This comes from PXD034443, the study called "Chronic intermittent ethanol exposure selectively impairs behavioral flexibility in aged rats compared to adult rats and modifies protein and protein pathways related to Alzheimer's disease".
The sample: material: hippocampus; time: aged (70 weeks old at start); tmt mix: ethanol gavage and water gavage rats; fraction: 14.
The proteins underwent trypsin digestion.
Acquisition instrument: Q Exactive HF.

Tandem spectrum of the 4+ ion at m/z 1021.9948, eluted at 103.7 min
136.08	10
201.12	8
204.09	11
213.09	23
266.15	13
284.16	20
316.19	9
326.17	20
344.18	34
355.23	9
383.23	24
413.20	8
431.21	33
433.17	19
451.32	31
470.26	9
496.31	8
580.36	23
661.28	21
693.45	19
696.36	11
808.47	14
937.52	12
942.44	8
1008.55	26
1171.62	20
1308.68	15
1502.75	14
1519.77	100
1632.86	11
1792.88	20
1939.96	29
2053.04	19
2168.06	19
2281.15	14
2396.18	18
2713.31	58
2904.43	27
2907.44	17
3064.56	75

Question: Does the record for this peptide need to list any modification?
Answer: Yes, it has acetylation on the N-terminus, carbamidomethylation on C22 and a TMTpro tag on K33.

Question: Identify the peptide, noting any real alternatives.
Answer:
#1 (ac)-STLSPSVVISDDEPGYDLDLFC(cam)IPNHYAEDLEK(tmtpro) | very strong, 99%

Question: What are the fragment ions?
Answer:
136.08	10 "Y immonium"
201.12	8 "internal LS"
204.09	11 "?"
213.09	23 "b2-H2O+"
266.15	13 "internal PSV-H2O"
284.16	20 "internal PSV"
316.19	9 "a3+"
326.17	20 "b3-H2O+"
344.18	34 "b3+"
355.23	9 "?"
383.23	24 "internal PSVV"
413.20	8 "b4-H2O+"
431.21	33 "b4+"
433.17	19 "internal PGYD"
451.32	31 "y1+"
470.26	9 "?"
496.31	8 "internal PSVVI"
580.36	23 "y2+"
661.28	21 "internal PGYDLD"
693.45	19 "y3+"
696.36	11 "b7-H2O+"
808.47	14 "y4+"
937.52	12 "y5+"
942.44	8 "?"
1008.55	26 "y6+"
1171.62	20 "y7+"
1308.68	15 "y8+"
1502.75	14 "y10-NH3+"
1519.77	100 "y10+"
1632.86	11 "y11+"
1792.88	20 "y12+"
1939.96	29 "y13+"
2053.04	19 "y14+"
2168.06	19 "y15+"
2281.15	14 "y16+"
2396.18	18 "y17+"
2713.31	58 "y20+"
2904.43	27 "?"
2907.44	17 "?"
3064.56	75 "?"